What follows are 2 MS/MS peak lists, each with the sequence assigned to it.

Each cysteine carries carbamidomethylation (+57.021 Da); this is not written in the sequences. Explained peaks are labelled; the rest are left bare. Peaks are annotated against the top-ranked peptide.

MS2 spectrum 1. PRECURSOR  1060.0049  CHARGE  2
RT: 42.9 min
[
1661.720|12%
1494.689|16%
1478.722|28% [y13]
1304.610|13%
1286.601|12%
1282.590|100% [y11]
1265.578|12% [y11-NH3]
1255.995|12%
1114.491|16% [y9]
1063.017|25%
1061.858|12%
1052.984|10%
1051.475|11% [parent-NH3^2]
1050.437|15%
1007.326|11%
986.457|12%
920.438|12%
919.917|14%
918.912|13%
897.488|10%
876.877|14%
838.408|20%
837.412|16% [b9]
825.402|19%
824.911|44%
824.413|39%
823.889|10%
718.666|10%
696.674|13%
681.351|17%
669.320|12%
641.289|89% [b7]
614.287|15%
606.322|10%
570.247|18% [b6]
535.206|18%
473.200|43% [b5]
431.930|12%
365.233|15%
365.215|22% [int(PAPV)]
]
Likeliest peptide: GGTQEPAPVPAEPFDNTTYK (90%)

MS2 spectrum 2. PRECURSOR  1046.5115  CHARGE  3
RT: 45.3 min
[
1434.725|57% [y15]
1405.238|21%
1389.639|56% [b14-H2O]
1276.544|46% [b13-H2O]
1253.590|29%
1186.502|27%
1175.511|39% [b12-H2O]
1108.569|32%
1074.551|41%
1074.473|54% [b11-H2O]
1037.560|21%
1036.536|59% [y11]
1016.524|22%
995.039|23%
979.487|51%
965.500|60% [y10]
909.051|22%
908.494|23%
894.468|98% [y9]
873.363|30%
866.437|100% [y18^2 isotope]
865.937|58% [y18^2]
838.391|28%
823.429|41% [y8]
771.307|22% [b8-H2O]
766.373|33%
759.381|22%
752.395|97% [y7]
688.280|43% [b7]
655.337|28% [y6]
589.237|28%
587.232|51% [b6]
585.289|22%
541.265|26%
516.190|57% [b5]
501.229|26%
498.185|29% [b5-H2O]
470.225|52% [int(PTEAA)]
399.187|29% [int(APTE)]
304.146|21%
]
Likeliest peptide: [Acetyl]-SEAGEATTTTTTTLPQAPTEAAAAAPQDPAPK (90%)

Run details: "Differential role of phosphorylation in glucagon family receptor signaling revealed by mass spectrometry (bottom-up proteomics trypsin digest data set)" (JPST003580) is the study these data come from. Derived from Homo sapiens. Digestion enzyme: trypsin.